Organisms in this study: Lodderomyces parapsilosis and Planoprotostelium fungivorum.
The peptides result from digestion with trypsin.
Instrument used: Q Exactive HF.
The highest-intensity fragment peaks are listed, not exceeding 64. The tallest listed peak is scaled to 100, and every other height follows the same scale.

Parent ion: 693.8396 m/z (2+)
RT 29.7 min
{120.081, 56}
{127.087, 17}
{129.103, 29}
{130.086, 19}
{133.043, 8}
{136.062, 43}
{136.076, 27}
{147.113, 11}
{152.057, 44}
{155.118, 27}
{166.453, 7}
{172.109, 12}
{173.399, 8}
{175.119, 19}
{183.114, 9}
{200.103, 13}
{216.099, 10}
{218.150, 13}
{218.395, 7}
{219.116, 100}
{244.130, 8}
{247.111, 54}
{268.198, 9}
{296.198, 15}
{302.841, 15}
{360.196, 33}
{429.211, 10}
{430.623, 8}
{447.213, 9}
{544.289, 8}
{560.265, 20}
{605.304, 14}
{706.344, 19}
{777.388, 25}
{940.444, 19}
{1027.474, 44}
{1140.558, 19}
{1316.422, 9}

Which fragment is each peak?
{"175.119": "y1", "605.304": "y6", "706.344": "y7", "777.388": "y8", "940.444": "y9", "1027.474": "y10", "1140.558": "y11", "247.111": "b2", "360.196": "b3", "183.114": "b2-CH4SO", "296.198": "b3-CH4SO", "429.211": "b4-H2O", "219.116": "a2", "216.099": "int(NT)", "136.076": "imm(Y)"}

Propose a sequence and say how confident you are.
* M(ox)VISYATSGANTR, confident

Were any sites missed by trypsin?
There are none.

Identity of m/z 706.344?
m/z 706.344 is labelled y7, which refers to the last 7 residues (TSGANTR), charge 1+.

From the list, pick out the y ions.
y1, y6, y7, y8, y9, y10 and y11.

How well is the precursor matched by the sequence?
The computed m/z is 693.8377; the error is therefore +2.7 ppm.